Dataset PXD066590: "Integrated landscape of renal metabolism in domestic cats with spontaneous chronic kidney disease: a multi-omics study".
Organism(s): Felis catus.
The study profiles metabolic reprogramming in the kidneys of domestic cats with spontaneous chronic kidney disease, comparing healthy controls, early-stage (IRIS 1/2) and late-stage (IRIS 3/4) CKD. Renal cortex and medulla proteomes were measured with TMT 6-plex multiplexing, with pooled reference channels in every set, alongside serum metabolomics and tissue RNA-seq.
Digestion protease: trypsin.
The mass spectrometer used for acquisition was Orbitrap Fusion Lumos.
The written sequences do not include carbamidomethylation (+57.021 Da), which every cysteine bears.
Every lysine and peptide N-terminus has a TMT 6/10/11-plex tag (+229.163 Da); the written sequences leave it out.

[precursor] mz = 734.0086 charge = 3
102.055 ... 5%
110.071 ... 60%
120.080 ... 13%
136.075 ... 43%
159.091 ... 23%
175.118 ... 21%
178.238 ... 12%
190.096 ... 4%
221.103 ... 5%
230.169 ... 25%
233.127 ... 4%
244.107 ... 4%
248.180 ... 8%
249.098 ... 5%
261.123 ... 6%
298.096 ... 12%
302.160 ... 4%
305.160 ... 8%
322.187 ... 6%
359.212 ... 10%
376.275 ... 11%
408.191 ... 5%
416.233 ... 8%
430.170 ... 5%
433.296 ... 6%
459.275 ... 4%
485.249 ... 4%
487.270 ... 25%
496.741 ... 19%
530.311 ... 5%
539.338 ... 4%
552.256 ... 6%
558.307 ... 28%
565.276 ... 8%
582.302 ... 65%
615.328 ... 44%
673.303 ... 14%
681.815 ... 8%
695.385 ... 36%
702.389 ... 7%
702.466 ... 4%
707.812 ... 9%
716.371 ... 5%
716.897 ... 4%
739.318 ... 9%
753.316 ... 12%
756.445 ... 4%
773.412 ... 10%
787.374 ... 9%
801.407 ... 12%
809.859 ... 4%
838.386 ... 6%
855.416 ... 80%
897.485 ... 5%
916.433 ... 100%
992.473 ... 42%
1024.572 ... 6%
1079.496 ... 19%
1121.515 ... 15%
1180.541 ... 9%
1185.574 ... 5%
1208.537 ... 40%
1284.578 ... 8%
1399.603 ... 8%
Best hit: EGAAGWDYEHCLPYFR
Posterior probability: 99%
Also possible: -
Modified residues: only the fixed ones
Chemical formula: C98[13C]4H139N24[15N]O28S
Calculated monoisotopic mass: 2199.0047 Da
Precursor mass error: -0.3 ppm
Share of listed intensity explained: 87%
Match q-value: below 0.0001
Neutral mass: 2199.004 Da
Stretches of unproven order: none
Assignments:
102.055,imm. E
110.071,imm. H
120.080,imm. F
136.075,imm. Y
159.091,imm. W
175.118,y1
230.169,tag ion
233.127,internal PY-CO
244.107,internal GW
261.123,internal PY
298.096,internal HC
305.160,y2-NH3
322.187,y2
359.212,b1
408.191,internal PYF
416.233,b2
430.170,internal YEH
459.275,a3
485.249,y3
487.270,b3
496.741,y7 2+
530.311,a4
552.256,y8-H2O 2+
558.307,b4
565.276,y4-NH3
582.302,y4
615.328,b5
673.303,b10 2+
695.385,y5
753.316,b11 2+
773.412,a6
801.407,b6
809.859,b12 2+
838.386,y6-NH3
855.416,y6
916.433,b7
992.473,y7
1079.496,b8
1121.515,y8
1180.541,a9
1208.537,b9
1284.578,y9
1399.603,y10